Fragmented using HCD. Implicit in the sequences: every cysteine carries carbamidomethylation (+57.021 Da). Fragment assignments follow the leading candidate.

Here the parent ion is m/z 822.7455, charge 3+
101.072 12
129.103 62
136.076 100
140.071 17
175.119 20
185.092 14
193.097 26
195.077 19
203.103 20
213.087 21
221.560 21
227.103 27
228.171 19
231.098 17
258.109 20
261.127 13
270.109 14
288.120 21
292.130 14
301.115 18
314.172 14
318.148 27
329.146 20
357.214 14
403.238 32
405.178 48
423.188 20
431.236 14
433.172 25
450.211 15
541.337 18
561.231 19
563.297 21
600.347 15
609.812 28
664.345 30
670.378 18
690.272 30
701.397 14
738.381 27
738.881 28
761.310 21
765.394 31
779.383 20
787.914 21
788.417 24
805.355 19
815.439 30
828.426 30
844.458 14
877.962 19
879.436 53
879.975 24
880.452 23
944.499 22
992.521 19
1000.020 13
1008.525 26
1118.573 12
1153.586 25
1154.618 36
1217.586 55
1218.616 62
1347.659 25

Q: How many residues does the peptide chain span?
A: 21 residues long.

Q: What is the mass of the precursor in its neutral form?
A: 2465.215 Da; that is (m/z − 1.00728) times 3.

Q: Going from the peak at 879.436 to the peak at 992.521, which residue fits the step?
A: Observed 113.085, residue mass 113.084, matched to leucine or isoleucine (L/I).

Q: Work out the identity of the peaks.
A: 101.072 is Q immonium, 136.076 is Y immonium, 175.119 is y1, 203.103 is a2, 213.087 is b2-H2O, 227.103 is int. EP, 228.171 is int. VK, 231.098 is b2, 258.109 is int. QE, 270.109 is b3-H2O, 288.120 is b3, 292.130 is int. YQ, 314.172 is int. EAI, 329.146 is int. QEA, 357.214 is int. VKE, 433.172 is b4-H2O, 450.211 is y3, 561.231 is b5-H2O, 563.297 is y4, 600.347 is y5-CH4SO, 609.812 is y10(2+), 664.345 is y5, 690.272 is b6-H2O, 701.397 is y6-CH4SO, 738.381 is y12(2+), 738.881 is y12(2+) M+1, 761.310 is b7-H2O, 765.394 is y6, 787.914 is y13(2+), 788.417 is y13(2+) M+1, 815.439 is y7-CH4SO, 844.458 is y14(2+), 879.436 is y7, 879.975 is y15(2+), 944.499 is y16(2+), 992.521 is y8, 1008.525 is y17(2+), 1118.573 is y19(2+), 1154.618 is y10-CH4SO, 1218.616 is y10, 1347.659 is y11

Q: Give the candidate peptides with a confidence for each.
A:
#1 ETGYQEAIVKEPEINTTLQM(ox)R: 99%

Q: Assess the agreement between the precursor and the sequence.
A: Calculated m/z 822.7442 implies an error of +1.6 ppm.